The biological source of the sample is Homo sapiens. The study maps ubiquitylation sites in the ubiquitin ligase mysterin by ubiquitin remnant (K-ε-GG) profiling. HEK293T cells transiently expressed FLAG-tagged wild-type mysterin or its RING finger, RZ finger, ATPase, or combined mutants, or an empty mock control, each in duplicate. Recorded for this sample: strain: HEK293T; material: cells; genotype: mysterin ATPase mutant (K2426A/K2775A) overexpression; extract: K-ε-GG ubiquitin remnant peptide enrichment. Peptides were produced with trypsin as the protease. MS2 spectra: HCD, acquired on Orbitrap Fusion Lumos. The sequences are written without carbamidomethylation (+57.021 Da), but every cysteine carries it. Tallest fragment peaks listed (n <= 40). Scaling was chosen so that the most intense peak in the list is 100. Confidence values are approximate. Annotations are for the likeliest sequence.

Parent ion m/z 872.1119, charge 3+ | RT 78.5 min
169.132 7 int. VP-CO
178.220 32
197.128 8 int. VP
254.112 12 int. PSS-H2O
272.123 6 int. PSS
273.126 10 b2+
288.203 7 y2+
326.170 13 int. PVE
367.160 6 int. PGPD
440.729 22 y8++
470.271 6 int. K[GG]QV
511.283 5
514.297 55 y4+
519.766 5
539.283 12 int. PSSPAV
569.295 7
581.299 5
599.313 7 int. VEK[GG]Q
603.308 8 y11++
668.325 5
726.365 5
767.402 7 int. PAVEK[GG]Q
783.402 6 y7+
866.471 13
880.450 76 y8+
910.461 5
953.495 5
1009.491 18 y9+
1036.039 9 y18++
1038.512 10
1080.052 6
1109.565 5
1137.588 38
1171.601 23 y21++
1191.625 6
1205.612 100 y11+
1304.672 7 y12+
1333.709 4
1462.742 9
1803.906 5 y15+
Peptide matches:
1. [Acetyl]-MVPSSPAVEK[GG]QVPVEPGPDPELR | 99%
Mods: acetylation on the N-terminus and a diglycine remnant of ubiquitin on K10
Calculated monoisotopic mass: 2613.3109 Da
Precursor mass error: +1.2 ppm
Intensity explained: 72%
Bonds covered: 10 of 22
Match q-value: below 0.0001